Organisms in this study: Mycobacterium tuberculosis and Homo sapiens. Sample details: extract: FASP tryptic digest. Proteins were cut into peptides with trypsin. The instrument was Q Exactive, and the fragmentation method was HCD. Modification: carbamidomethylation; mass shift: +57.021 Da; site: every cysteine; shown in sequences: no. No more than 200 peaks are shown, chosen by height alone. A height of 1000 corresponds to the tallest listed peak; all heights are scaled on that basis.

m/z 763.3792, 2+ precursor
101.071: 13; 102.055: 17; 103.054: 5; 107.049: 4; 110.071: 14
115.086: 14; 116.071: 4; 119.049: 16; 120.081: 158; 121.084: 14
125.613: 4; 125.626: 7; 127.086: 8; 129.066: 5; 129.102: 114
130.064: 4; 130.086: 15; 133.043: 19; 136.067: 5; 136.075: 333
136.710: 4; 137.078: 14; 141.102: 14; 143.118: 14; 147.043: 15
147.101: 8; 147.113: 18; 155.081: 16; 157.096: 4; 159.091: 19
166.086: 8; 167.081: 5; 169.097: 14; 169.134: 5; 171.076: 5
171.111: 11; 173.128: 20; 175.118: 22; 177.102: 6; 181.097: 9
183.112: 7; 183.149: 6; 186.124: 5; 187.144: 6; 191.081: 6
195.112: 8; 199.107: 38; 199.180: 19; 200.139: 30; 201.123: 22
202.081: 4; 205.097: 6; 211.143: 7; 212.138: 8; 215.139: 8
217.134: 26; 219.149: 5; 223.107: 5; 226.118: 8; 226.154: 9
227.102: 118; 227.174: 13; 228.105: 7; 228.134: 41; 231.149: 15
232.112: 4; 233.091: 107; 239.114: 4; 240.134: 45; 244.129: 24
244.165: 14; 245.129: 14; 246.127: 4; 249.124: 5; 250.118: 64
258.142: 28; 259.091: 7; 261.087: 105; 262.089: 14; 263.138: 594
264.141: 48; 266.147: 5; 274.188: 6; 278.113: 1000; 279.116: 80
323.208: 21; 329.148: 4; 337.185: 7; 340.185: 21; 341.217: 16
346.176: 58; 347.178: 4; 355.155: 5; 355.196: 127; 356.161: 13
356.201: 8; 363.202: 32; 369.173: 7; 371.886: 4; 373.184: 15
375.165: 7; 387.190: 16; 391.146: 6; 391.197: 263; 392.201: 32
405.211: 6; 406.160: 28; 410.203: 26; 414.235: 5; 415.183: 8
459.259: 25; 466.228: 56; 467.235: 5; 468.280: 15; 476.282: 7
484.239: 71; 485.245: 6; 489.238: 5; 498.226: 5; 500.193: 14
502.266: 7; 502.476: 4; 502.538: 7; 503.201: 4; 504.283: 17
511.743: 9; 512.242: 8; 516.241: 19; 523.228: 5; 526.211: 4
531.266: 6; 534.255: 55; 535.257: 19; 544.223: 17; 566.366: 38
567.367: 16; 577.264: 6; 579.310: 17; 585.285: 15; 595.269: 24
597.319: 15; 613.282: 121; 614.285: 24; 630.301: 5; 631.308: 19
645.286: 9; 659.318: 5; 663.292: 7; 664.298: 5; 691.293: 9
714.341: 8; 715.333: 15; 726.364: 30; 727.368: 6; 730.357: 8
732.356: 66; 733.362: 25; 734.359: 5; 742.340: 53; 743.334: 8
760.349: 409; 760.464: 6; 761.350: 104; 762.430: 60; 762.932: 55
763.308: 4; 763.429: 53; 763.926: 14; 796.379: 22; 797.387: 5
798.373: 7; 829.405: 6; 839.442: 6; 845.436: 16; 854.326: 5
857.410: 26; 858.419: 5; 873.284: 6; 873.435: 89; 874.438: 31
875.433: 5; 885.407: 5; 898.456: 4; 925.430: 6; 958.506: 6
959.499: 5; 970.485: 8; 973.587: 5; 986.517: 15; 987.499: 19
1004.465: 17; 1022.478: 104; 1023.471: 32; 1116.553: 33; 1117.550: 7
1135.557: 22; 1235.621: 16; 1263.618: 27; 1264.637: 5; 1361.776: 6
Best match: YNILPEKEEFPF
Est. probability: 99%
Mods: none; Chemical formula: C74H104N14O21; Share of listed intensity explained: 69%; Bond coverage: 9 of 11; Taxon: Homo sapiens; Observed mass: 1524.744 Da
Assigned peaks: [(278.113, "b2"), (263.138, "y2"), (760.349, "int(PEKEEF)"), (136.075, "imm(Y)"), (391.197, "b3"), (120.081, "imm(F)"), (355.196, "int(PEK)"), (613.282, "int(PEKEE)"), (227.102, "int(PE)"), (261.087, "b2-NH3"), (761.350, "int(PEKEEF) 13C"), (1022.478, "y8"), (279.116, "b2 13C"), (484.239, "int(PEKE)"), (250.118, "a2"), (534.255, "int(KEEF)"), (264.141, "y2 13C"), (240.134, "int(EK-H2O)"), (228.134, "int(NI)"), (199.107, "int(PE-CO)"), (1116.553, "b9"), (392.201, "b3 13C"), (363.202, "a3"), (200.139, "int(NI-CO)"), (406.160, "int(EEF)"), (258.142, "int(EK)"), (1263.618, "b10"), (410.203, "y3"), (614.285, "int(PEKEE) 13C"), (1135.557, "y9"), (796.379, "y6"), (340.185, "int(LPE)"), (987.499, "b8"), (199.180, "int(IL-CO)"), (535.257, "int(KEEF) 13C"), (1004.465, "y8-H2O"), (504.283, "b4"), (102.055, "imm(E)"), (1235.621, "a10"), (341.217, "int(NIL)"), (468.280, "int(LPEK)"), (373.184, "b3-H2O"), (137.078, "imm(Y) 13C"), (245.129, "y2-H2O"), (121.084, "imm(F) 13C"), (262.089, "b2-NH3 13C"), (227.174, "int(IL)"), (511.743, "y8++"), (970.485, "b8-NH3"), (356.201, "int(PEK) 13C"), (166.086, "y1"), (512.242, "y8++ 13C"), (476.282, "a4"), (1117.550, "b9 13C"), (228.105, "int(PE) 13C"), (337.185, "int(PEK-H2O)"), (211.143, "int(LP)"), (259.091, "int(EE)"), (925.430, "y7"), (183.149, "int(LP-CO)"), (485.245, "int(PEKE) 13C"), (797.387, "y6 13C")]